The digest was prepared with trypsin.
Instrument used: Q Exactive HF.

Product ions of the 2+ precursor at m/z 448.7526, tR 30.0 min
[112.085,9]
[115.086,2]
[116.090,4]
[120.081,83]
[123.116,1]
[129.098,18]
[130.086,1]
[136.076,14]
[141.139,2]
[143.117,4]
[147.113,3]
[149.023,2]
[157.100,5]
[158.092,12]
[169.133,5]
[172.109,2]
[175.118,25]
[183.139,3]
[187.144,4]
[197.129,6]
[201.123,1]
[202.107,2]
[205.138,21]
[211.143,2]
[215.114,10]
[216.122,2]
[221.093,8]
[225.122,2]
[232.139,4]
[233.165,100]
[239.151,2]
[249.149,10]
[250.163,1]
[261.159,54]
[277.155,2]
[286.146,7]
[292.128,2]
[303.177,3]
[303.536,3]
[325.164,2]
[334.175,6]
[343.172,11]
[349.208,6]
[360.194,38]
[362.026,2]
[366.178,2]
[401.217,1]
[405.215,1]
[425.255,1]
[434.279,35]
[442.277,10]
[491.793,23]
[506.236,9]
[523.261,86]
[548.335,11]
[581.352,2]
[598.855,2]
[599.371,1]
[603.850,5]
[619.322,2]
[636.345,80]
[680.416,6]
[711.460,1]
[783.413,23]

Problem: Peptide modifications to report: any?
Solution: No modifications to list.

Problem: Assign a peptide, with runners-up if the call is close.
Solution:
1) IFIYGAGR (0.99)

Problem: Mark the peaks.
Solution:
112.09: immonium R-NH3
120.08: immonium F
136.08: immonium Y
158.09: y1-NH3
175.12: y1
215.11: y2-NH3
221.09: int YG
232.14: y2
233.17: a2
261.16: b2
277.16: int IY
292.13: int YGA
303.18: y3
334.18: int IYG
343.17: y4-NH3
405.22: int IYGA
506.24: y5-NH3
523.26: y5
619.32: y6-NH3
636.35: y6
783.41: y7

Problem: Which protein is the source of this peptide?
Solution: 3-hexulose-6-phosphate synthase (PF0220, Q8U472), residues 299 to 306; number of other genes with the same peptide: 1.

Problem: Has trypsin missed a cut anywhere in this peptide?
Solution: The peptide contains none.